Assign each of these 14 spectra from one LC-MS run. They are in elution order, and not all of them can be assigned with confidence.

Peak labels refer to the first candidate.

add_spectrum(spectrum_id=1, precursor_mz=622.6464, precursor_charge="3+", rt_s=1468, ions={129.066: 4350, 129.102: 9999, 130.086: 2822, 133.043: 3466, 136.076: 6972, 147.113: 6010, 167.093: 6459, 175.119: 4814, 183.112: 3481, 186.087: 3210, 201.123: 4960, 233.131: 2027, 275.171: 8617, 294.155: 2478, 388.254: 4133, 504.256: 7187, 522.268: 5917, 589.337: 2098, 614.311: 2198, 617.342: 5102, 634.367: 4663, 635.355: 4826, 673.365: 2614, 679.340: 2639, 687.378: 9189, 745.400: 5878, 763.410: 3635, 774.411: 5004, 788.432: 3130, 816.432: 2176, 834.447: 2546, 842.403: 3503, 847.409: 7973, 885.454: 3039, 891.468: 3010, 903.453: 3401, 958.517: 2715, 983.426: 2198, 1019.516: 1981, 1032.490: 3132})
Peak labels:
| m/z | ion |
|---|---|
| 129.066 | int AG |
| 129.102 | y(1)-H2O |
| 130.086 | y(1)-NH3 |
| 133.043 | imm(C(cam)) |
| 147.113 | y(1) |
| 186.087 | int GQ |
| 201.123 | a(2) |
| 275.171 | y(3) |
| 294.155 | int VH[Carbamidomethyl] |
| 388.254 | y(4) |
| 504.256 | b(4)-H2O |
| 522.268 | b(4) |
| 617.342 | b(5)-H2O |
| 635.355 | b(5) |
| 687.378 | y(7) |
| 745.400 | b(6)-H2O |
| 763.410 | b(6) |
| 816.432 | b(7)-H2O |
| 834.447 | b(7) |
| 847.409 | y(8) |
| 891.468 | b(8) |
| 1032.490 | y(10) |
Assignment: EVVH[Carbamidomethyl]IQAGQC[Carbamidomethyl]GNQIGAK
Confidence: speculative, 35%
Other possibilities: [Carbamidomethyl]-EVVHIQAGQC[Carbamidomethyl]GNQIGAK (speculative, 20%); E[Carbamidomethyl]VVHIQAGQC[Carbamidomethyl]GNQIGAK (speculative, 15%)

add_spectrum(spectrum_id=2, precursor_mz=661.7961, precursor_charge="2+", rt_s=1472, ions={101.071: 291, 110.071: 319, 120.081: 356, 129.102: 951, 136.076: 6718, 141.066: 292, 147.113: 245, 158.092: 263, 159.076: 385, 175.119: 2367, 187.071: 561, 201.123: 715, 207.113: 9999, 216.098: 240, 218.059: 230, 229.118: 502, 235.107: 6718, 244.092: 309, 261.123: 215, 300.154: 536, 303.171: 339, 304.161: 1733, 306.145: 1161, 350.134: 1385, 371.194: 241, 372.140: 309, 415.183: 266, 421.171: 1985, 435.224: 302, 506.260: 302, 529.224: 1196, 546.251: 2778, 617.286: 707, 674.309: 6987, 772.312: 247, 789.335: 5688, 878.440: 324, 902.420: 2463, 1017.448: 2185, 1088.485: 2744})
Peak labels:
| m/z | ion |
|---|---|
| 136.076 | imm(Y) |
| 158.092 | y(1)-NH3 |
| 159.076 | int AD-CO |
| 175.119 | y(1) |
| 187.071 | int AD |
| 201.123 | int DI-CO |
| 207.113 | a(2) |
| 229.118 | int DI |
| 235.107 | b(2) |
| 244.092 | int DGA |
| 300.154 | int ADI |
| 304.161 | y(2) |
| 306.145 | b(3) |
| 350.134 | int YAD |
| 372.140 | int P[Oxidation]EE |
| 415.183 | int ADID |
| 421.171 | b(4) |
| 529.224 | y(4)-NH3 |
| 546.251 | y(4) |
| 617.286 | y(5) |
| 674.309 | y(6) |
| 772.312 | y(7)-NH3 |
| 789.335 | y(7) |
| 902.420 | y(8) |
| 1017.448 | y(9) |
| 1088.485 | y(10) |
Assignment: AYADIDGAP[Oxidation]EER
Confidence: fair, 75%

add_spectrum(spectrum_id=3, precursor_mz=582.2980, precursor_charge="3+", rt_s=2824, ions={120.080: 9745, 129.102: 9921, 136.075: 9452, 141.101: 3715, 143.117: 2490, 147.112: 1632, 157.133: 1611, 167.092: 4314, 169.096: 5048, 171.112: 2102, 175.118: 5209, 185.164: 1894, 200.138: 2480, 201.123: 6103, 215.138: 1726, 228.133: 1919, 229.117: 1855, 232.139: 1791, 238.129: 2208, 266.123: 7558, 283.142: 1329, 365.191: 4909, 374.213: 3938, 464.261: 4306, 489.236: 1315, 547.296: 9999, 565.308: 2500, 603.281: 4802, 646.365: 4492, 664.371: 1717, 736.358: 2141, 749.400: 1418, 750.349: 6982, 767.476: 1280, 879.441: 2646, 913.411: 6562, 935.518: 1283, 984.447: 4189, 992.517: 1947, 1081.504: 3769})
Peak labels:
| m/z | ion |
|---|---|
| 120.080 | imm(F) |
| 136.075 | imm(Y) |
| 141.101 | int PA-CO |
| 143.117 | int AV-CO |
| 167.092 | a(1) |
| 169.096 | int PA |
| 171.112 | int AV |
| 175.118 | y(1) |
| 201.123 | int VT |
| 238.129 | a(2) |
| 266.123 | b(2) |
| 365.191 | b(3) |
| 374.213 | y(3) |
| 464.261 | b(4) |
| 489.236 | y(4) |
| 547.296 | b(5)-H2O |
| 565.308 | b(5) |
| 603.281 | y(5) |
| 646.365 | b(6)-H2O |
| 664.371 | b(6) |
| 750.349 | y(6) |
| 913.411 | y(7) |
| 984.447 | y(8) |
| 1081.504 | y(9) |
Assignment: H[Carbamidomethyl]AVVTVPAYFNDAQR
Confidence: speculative, 35%
Other possibilities: [Carbamidomethyl]-HAVVTVPAYFNDAQR (speculative, 35%)

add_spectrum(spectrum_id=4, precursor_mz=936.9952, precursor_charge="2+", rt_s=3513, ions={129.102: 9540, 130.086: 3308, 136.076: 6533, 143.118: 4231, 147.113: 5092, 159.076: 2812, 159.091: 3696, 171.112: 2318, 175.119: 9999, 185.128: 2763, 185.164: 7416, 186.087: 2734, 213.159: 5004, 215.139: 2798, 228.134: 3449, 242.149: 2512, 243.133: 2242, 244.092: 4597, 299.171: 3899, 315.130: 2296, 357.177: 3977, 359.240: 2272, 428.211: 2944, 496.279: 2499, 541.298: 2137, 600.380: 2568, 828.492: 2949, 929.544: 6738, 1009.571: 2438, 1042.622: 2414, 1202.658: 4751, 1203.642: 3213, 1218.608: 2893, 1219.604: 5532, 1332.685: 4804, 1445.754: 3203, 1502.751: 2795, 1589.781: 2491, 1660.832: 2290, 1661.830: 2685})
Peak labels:
| m/z | ion |
|---|---|
| 175.119 | y(1) |
| 185.164 | a(2) |
| 213.159 | b(2) |
| 357.177 | int LDQ |
| 359.240 | y(3) |
| 428.211 | int DQLA |
| 600.380 | y(5) |
| 828.492 | y(7) |
| 929.544 | y(8) |
| 1042.622 | y(9) |
| 1202.658 | y(10) |
| 1445.754 | y(12) |
| 1502.751 | y(13) |
| 1589.781 | y(14) |
| 1660.832 | y(15) |
| 1661.830 | y(15) M+1 |
Assignment: IVASGGE[Carbamidomethyl]C[Carbamidomethyl]ITLDQLALR
Confidence: fair, 75%

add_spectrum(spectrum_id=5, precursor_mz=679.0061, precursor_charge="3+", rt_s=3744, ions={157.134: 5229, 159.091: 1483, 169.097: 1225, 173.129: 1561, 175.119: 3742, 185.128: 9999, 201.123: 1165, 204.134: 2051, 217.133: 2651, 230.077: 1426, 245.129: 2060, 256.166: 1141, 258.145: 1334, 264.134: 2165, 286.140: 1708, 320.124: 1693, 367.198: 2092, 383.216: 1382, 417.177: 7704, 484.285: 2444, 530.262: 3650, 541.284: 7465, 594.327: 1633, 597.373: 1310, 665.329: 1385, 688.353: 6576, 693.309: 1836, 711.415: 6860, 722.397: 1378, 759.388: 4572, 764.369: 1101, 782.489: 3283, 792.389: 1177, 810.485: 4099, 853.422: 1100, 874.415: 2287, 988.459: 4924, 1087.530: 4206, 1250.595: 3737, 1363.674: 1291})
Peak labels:
| m/z | ion |
|---|---|
| 157.134 | a(2) |
| 169.097 | int AP |
| 175.119 | y(1) |
| 185.128 | b(2) |
| 217.133 | int PF-CO |
| 230.077 | int ND |
| 245.129 | int PF |
| 256.166 | b(3) |
| 258.145 | int D[Carbamidomethyl]L-CO |
| 286.140 | int D[Carbamidomethyl]L |
| 320.124 | int FD[Carbamidomethyl] |
| 383.216 | y(3) |
| 417.177 | int PFD[Carbamidomethyl] |
| 530.262 | int PFD[Carbamidomethyl]L |
| 541.284 | y(5) |
| 688.353 | y(6) |
| 759.388 | y(7) |
| 792.389 | int PFD[Carbamidomethyl]LYV |
| 874.415 | y(8) |
| 988.459 | y(9) |
| 1087.530 | y(10) |
| 1250.595 | y(11) |
| 1363.674 | y(12) |
Assignment: LAAPFD[Carbamidomethyl]LYVNDAFGTAHR
Confidence: fair, 70%

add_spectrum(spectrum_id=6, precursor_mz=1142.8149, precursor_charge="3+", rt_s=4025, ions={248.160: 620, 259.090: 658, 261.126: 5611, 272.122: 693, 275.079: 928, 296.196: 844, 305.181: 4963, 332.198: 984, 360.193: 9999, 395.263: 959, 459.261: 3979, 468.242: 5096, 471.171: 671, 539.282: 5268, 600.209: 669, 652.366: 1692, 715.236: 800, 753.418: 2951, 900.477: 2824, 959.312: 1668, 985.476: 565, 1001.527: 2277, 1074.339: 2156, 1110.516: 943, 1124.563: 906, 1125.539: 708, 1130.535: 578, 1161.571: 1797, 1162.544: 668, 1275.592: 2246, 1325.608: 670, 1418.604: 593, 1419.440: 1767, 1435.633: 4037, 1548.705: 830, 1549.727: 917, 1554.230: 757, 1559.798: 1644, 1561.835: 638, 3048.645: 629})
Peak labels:
| m/z | ion |
|---|---|
| 248.160 | y(2) |
| 259.090 | int EE |
| 261.126 | b(2) |
| 275.079 | int C[Carbamidomethyl]N |
| 296.196 | b(3)-CH4SO |
| 305.181 | y(3) |
| 332.198 | a(3) |
| 360.193 | b(3) |
| 395.263 | b(4)-CH4SO |
| 459.261 | b(4) |
| 468.242 | y(4) |
| 471.171 | int PEED |
| 539.282 | y(5) |
| 600.209 | int PEEDE |
| 652.366 | y(6) |
| 715.236 | int PEEDED |
| 753.418 | y(7) |
| 900.477 | y(8) |
| 1001.527 | y(9) |
| 1161.571 | y(10) |
| 1275.592 | y(11) |
| 1418.604 | y(12)-NH3 |
| 1435.633 | y(12) |
| 1548.705 | y(13) |
Assignment: M[Oxidation]LVVPEEDEDEDDSEELC[Carbamidomethyl]NC[Carbamidomethyl]TFTLAYGTK at M+1
Confidence: firm, 99%
PTMs: oxidation on M1, carbamidomethylation on C18 and carbamidomethylation on C20
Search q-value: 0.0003
Protein match: ABC transporter domain-containing protein (PHATRDRAFT_27838, B7G0T6)

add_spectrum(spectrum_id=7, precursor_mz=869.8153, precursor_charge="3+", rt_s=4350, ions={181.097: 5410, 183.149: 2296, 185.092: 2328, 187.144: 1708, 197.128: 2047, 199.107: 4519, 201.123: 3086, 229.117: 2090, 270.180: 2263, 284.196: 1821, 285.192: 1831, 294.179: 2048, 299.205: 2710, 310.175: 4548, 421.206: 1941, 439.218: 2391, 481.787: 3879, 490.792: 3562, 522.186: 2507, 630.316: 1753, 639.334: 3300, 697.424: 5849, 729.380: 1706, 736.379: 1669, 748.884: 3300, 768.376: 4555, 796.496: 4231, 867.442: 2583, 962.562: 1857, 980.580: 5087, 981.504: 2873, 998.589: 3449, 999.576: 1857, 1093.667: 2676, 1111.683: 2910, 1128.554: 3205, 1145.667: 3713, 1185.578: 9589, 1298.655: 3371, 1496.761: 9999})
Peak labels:
| m/z | ion |
|---|---|
| 181.097 | int PT-H2O |
| 199.107 | int PT |
| 201.123 | int VT |
| 229.117 | int EV |
| 299.205 | b(2) |
| 310.175 | y(2) |
| 421.206 | y(3)-H2O |
| 439.218 | y(3) |
| 490.792 | b(9)-H2O(2+) |
| 639.334 | y(5) |
| 697.424 | b(6) |
| 748.884 | y(13)(2+) |
| 768.376 | y(6) |
| 796.496 | b(7) |
| 867.442 | y(7) |
| 980.580 | b(9)-H2O |
| 998.589 | b(9) |
| 1093.667 | b(10)-H2O |
| 1111.683 | b(10) |
| 1128.554 | y(9) |
| 1185.578 | y(10) |
| 1298.655 | y(11) |
| 1496.761 | y(13) |
Assignment: [Carbamidomethyl]-LKLGEVVTTIPTIGFNVETVEYK
Confidence: tentative, 45%
Other possibilities: LK[Carbamidomethyl]LGEVVTTIPTIGFNVETVEYK (speculative, 15%); LKLGE[Carbamidomethyl]VVTTIPTIGFNVETVEYK (speculative, 5%)

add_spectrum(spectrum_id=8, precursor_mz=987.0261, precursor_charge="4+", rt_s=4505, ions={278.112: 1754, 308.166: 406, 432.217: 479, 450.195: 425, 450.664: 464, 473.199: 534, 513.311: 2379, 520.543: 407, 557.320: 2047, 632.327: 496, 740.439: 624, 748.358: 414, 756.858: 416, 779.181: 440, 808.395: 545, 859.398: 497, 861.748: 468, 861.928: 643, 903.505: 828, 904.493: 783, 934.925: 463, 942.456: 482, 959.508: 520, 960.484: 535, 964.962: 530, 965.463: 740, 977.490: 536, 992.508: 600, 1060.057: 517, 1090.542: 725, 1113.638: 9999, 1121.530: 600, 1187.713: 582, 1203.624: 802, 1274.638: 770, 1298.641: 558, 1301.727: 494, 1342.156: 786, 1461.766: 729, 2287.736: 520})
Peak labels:
| m/z | ion |
|---|---|
| 278.112 | int YN |
| 513.311 | y(4) |
| 557.320 | y(9)(2+) |
| 740.439 | y(6) |
| 903.505 | y(7) |
| 904.493 | b(8) |
| 1090.542 | b(10) |
| 1113.638 | y(9) |
| 1203.624 | b(11) |
Assignment: LQVEHPVTEGITGVNMPATQLQVAM[Oxidation]GIPLYNIPQIR at M+1
Confidence: speculative, 35%
Other possibilities: LQVEHPVTEGITGVNM[Oxidation]PATQLQVAMGIPLYNIPQIR at M+1 (speculative, 20%)

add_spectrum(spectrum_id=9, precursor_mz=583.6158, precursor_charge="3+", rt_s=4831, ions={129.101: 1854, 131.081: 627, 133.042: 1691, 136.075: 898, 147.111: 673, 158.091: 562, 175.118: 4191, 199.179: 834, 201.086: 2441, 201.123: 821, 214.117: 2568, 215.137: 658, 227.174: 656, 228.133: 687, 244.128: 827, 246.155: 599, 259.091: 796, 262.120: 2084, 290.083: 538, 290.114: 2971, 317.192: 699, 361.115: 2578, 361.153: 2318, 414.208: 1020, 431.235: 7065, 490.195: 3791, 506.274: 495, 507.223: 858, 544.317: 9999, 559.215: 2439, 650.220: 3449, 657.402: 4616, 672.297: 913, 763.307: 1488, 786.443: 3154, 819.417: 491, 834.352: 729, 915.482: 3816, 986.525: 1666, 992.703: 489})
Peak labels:
| m/z | ion |
|---|---|
| 131.081 | a(1) |
| 133.042 | imm(C(cam)) |
| 158.091 | y(1)-NH3 |
| 175.118 | y(1) |
| 199.179 | int LI-CO |
| 201.086 | int AE |
| 227.174 | int LI |
| 228.133 | int IN |
| 246.155 | y(2) |
| 259.091 | int EE |
| 262.120 | a(2) |
| 290.114 | b(2) |
| 317.192 | y(3) |
| 361.115 | int AEC[Carbamidomethyl] |
| 361.153 | b(3) |
| 414.208 | y(4)-NH3 |
| 431.235 | y(4) |
| 490.195 | b(4) |
| 544.317 | y(5) |
| 650.220 | b(5) |
| 657.402 | y(6) |
| 763.307 | b(6) |
| 786.443 | y(7) |
| 834.352 | b(7) |
| 915.482 | y(8) |
| 986.525 | y(9) |
Assignment: [Carbamidomethyl]-TMAEC[Carbamidomethyl]LAEELINAAR
Confidence: fair, 70%
Other possibilities: TM[Carbamidomethyl]AEC[Carbamidomethyl]LAEELINAAR (speculative, 5%)

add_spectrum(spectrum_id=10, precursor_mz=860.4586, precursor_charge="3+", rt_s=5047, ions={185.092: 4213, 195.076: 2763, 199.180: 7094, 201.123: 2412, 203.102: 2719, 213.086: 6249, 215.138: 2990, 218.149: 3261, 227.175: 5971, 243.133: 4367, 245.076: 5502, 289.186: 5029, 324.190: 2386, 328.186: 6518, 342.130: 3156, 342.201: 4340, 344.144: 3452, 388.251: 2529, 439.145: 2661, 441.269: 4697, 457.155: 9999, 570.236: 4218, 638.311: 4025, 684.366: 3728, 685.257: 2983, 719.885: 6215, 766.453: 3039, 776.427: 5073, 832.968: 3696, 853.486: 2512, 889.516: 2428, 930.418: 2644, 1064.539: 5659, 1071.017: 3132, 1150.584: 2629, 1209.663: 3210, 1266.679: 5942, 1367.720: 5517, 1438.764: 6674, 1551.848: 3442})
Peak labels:
| m/z | ion |
|---|---|
| 199.180 | int II-CO |
| 201.123 | y(2)-NH3 |
| 203.102 | a(2) |
| 213.086 | b(2)-H2O |
| 218.149 | y(2) |
| 227.175 | int II |
| 245.076 | int ED |
| 289.186 | y(3) |
| 328.186 | int LDV |
| 342.130 | b(3)-H2O |
| 344.144 | int DLD |
| 388.251 | y(4) |
| 441.269 | int LDVI |
| 457.155 | b(4)-H2O |
| 570.236 | b(5)-H2O |
| 684.366 | y(13)(2+) |
| 719.885 | y(14)(2+) |
| 766.453 | y(7) |
| 776.427 | y(15)(2+) |
| 832.968 | y(16)(2+) |
| 889.516 | y(17)(2+) |
| 1209.663 | y(11) |
| 1266.679 | y(12) |
| 1367.720 | y(13) |
| 1438.764 | y(14) |
| 1551.848 | y(15) |
Assignment: ETEDLDVIIIATGSEVQH[Carbamidomethyl]ALVAAK
Confidence: speculative, 35%

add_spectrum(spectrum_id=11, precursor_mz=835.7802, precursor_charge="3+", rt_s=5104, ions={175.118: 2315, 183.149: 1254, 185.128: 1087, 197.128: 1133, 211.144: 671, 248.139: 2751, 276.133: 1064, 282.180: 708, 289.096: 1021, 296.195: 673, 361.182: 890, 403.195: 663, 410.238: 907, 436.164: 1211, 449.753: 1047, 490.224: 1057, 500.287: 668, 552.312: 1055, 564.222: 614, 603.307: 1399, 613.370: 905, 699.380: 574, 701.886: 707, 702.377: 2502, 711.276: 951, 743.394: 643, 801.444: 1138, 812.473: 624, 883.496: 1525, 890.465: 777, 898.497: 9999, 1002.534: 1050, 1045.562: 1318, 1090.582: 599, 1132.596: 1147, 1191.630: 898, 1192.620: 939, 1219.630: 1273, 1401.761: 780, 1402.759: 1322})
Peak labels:
| m/z | ion |
|---|---|
| 175.118 | y(1) |
| 185.128 | b(2) |
| 197.128 | int PV |
| 282.180 | int PAI |
| 296.195 | int PVV |
| 361.182 | y(3) |
| 403.195 | int APSF |
| 410.238 | int PAIQ |
| 449.753 | y(8)(2+) |
| 490.224 | y(4) |
| 500.287 | b(5) |
| 552.312 | int PAIQAA |
| 603.307 | y(5) |
| 613.370 | b(6) |
| 702.377 | y(6) |
| 801.444 | y(7) |
| 883.496 | b(9) |
| 898.497 | y(8) |
| 1045.562 | y(9) |
| 1132.596 | y(10) |
| 1219.630 | y(11) |
Assignment: IAFPAIQAAPSFASSFPVVLEADR at M+1
Confidence: firm, 99%
PTMs: none
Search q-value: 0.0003
Protein match: Tryptophan--tRNA ligase, cytoplasmic (PTTT1_LOCUS34907, A0A8J9TH53)

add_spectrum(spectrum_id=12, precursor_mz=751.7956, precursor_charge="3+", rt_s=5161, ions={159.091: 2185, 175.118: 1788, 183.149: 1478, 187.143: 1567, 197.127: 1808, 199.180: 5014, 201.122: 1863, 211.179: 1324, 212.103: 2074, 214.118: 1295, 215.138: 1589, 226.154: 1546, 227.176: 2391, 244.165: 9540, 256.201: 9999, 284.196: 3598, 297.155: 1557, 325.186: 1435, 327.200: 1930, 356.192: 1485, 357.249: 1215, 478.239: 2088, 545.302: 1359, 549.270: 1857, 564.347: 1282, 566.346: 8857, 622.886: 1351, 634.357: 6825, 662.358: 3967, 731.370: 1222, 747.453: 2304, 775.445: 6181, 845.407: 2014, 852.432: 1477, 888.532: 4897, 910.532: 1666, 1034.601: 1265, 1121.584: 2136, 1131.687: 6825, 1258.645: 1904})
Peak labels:
| m/z | ion |
|---|---|
| 187.143 | int TI-CO |
| 197.127 | int TI-H2O |
| 199.180 | a(2) |
| 201.122 | int VT |
| 212.103 | int PN |
| 214.118 | int GGV |
| 215.138 | int TI |
| 226.154 | y(2)-H2O |
| 227.176 | b(2) |
| 244.165 | y(2) |
| 256.201 | a(3) |
| 284.196 | b(3) |
| 325.186 | int LPN |
| 327.200 | int LGGV |
| 357.249 | y(3) |
| 478.239 | int PNIH[Oxidation] |
| 566.346 | y(10)(2+) |
| 622.886 | y(11)(2+) |
| 662.358 | int PNIH[Oxidation]AI |
| 910.532 | b(11) |
| 1131.687 | y(10) |
Assignment: LLGGVTIAAGGVLPNIH[Oxidation]AILLPK
Confidence: speculative, 30%
Other possibilities: LLGGVTIAAGGVLP[Oxidation]NIHAILLPK (speculative, 5%)

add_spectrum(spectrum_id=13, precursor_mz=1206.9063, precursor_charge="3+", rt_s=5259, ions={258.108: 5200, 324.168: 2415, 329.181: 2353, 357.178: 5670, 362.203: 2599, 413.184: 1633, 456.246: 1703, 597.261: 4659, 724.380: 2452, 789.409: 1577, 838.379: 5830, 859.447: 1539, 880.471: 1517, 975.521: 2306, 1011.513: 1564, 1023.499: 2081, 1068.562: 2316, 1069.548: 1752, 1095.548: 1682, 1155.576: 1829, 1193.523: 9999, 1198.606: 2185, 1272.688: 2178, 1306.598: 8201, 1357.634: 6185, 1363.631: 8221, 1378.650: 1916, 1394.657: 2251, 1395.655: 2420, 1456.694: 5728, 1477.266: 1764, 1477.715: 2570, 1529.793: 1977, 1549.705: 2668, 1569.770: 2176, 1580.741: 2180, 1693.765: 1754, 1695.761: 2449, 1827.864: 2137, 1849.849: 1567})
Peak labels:
| m/z | ion |
|---|---|
| 258.108 | int GAE |
| 324.168 | a(2) |
| 357.178 | int VGAE |
| 597.261 | b(9)(2+) |
| 724.380 | y(6) |
| 838.379 | b(6) |
| 880.471 | y(8) |
| 1068.562 | y(10) |
| 1193.523 | b(9) |
| 1306.598 | b(10) |
| 1357.634 | y(12) |
| 1363.631 | b(11) |
| 1456.694 | y(13) |
| 1549.705 | b(12) |
| 1569.770 | y(14) |
| 1693.765 | b(14) |
| 1849.849 | b(16) |
Assignment: [Carbamidomethyl]-FFSERNPEEIGWGSVGAEIVC[Carbamidomethyl]ESTGVFTTIDK
Confidence: speculative, 25%
Other possibilities: FFSE[Carbamidomethyl]RNPEEIGWGSVGAEIVC[Carbamidomethyl]ESTGVFTTIDK (speculative, 5%)

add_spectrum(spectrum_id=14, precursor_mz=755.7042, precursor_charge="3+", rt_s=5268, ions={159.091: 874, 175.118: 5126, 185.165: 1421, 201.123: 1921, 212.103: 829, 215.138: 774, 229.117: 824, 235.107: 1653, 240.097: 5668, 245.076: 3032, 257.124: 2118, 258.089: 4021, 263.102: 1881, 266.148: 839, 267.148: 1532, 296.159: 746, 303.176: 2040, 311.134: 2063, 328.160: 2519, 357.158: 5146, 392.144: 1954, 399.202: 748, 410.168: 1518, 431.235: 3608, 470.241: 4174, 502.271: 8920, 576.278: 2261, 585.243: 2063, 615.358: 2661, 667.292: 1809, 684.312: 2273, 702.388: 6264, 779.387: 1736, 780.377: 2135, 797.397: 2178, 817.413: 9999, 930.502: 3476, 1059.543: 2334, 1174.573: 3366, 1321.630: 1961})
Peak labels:
| m/z | ion |
|---|---|
| 175.118 | y(1) |
| 201.123 | int SI |
| 229.117 | int LD |
| 235.107 | int FD-CO |
| 240.097 | b(2)-NH3 |
| 245.076 | int DE |
| 257.124 | b(2) |
| 258.089 | int PC[Carbamidomethyl] |
| 263.102 | int FD |
| 303.176 | y(2) |
| 311.134 | b(3)-NH3 |
| 328.160 | b(3) |
| 357.158 | int PC[Carbamidomethyl]V |
| 392.144 | int FDE |
| 410.168 | int FFD |
| 431.235 | y(3) |
| 470.241 | int PC[Carbamidomethyl]VL |
| 502.271 | y(4) |
| 585.243 | b(5) |
| 615.358 | y(5) |
| 667.292 | b(6)-NH3 |
| 684.312 | b(6) |
| 702.388 | y(6) |
| 779.387 | b(7)-H2O |
| 780.377 | b(7)-NH3 |
| 797.397 | b(7) |
| 817.413 | y(7) |
| 930.502 | y(8) |
| 1059.543 | y(9) |
| 1174.573 | y(10) |
| 1321.630 | y(11) |
Assignment: [Carbamidomethyl]-QAAPC[Carbamidomethyl]VLFFDELDSIAQQR
Confidence: tentative, 50%

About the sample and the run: Origin (species): Phaeodactylum tricornutum. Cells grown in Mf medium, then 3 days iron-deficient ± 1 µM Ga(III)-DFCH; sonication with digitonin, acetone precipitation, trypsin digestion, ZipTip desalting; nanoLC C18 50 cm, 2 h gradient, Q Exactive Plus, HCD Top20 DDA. Recorded for this sample: material: cells. The digest was prepared with trypsin. Run on Q Exactive Plus.